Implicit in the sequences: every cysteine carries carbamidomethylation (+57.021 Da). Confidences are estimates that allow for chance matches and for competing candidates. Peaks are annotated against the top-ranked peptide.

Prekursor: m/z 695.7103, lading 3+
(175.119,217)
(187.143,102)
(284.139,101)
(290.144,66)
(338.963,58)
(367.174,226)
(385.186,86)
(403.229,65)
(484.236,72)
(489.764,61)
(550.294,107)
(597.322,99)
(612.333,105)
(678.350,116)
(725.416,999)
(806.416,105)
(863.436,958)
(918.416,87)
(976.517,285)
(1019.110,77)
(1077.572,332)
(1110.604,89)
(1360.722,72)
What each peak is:
mz,ion
175.119,y1
290.144,y2
403.229,y3
550.294,y4
678.350,y5
806.416,y6
863.436,y7
976.517,y8
1077.572,y9
612.333,b6
725.416,b7
284.139,internal PW
367.174,internal PWT-H2O
385.186,internal PWT
484.236,internal PTGDL
597.322,internal PTGDLI
What it could be:
  KPTGDLIPWTIGQQFLDR	confident
Chemical formula: C96H149N25O27
Monoisotopic mass: 2084.1055 Da
Mass error: +1.7 ppm
Intensity explained: 88%
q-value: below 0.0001
Protein's organism: Nezara viridula
Residues the ladder does not order: K1-L6, P8-W9

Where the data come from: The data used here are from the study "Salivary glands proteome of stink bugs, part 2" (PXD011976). The sample was obtained from Nezara viridula. The sample: material: salivary glands; sex and stage: mature female; extract: soluble protein extract, trypsin digest. The protein sample was treated with trypsin for digestion. The instrument used was Q Exactive Plus.